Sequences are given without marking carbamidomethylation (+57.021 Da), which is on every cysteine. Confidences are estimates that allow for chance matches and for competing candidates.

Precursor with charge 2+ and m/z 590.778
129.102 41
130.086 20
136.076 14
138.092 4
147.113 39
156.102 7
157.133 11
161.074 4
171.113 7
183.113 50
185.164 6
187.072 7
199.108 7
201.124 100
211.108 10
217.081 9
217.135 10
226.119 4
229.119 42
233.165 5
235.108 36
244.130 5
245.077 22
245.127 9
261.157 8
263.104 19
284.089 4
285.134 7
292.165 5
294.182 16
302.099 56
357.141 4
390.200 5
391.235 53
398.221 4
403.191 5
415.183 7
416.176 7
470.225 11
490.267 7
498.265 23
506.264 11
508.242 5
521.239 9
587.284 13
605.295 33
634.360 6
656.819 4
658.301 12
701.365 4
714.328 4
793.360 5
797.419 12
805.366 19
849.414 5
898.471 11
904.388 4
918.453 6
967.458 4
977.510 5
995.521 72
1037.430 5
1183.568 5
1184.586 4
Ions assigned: 129.102 = y1-H2O+, 147.113 = y1+, 235.108 = a2+, 130.086 = y1-NH3+, 805.366 = y6+, 263.104 = b2+, 658.301 = y5+, 521.239 = y4+, 261.157 = y2+, 918.453 = y7+, 390.200 = y3+, 403.191 = y6++, 244.130 = y2-NH3+
Leading candidate: DFIFHMENK [99%]
Modified residues: none | Calculated mass: 1179.5383 Da | Matched intensity: 23% | Bond coverage: 7 of 8 | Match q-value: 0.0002 | Measured neutral mass: 1179.541 Da

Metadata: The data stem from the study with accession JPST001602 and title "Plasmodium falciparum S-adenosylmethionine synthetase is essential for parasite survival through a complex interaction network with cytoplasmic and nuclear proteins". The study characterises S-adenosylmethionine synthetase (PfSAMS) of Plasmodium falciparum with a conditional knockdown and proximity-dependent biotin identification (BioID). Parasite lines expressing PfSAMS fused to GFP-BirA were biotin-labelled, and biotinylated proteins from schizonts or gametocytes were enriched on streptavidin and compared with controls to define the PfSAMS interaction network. The sample: organism: Plasmodium falciparum; strain: NF54; extract: streptavidin pull-down of biotinylated proteins; method: nanoLC-MS/MS Orbitrap Exploris 480 DDA positive mode. Proteolysis: trypsin. Fragmentation was done with HCD.